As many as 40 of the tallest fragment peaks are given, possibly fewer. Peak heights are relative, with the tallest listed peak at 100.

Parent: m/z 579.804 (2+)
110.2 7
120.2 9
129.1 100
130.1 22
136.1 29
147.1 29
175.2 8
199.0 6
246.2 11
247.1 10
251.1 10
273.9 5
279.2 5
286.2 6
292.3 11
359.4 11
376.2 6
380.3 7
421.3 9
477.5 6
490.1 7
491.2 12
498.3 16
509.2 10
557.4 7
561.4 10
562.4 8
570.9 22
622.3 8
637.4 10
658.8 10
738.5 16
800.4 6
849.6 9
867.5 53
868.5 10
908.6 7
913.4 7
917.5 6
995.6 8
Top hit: YKETYDLVK, 0.99
PTMs: none | Monoisotopic mass: 1157.5968 Da | Bond coverage: 7 of 8 | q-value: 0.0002 | Protein: Pyruvate dehydrogenase E1 component (aceE, P57301) | Protein positions: 342-350 | Neutral mass: 1157.593 Da | Order not shown by the fragments: Y5-D6
Explained peaks: {"129.1": "y1-18", "147.1": "y1", "246.2": "y2", "292.3": "b2", "359.4": "y3", "421.3": "b3", "570.9": "p-18^2+", "637.4": "y5", "738.5": "y6", "800.4": "b6", "849.6": "y7-18", "867.5": "y7", "868.5": "y7 isotope", "913.4": "b7", "995.6": "y8"}

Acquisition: The sample derives from Buchnera aphidicola str. APS (Acyrthosiphon pisum). The sample: strain: APS (symbiont of Acyrthosiphon pisum); material: Buchnera cells isolated from pea aphids; host: Acyrthosiphon pisum line LSR1, 4th instar. Proteins were proteolysed with trypsin. MS used: Orbitrap Fusion. Fragments were measured at unit resolution, so match them within 0.5 m/z.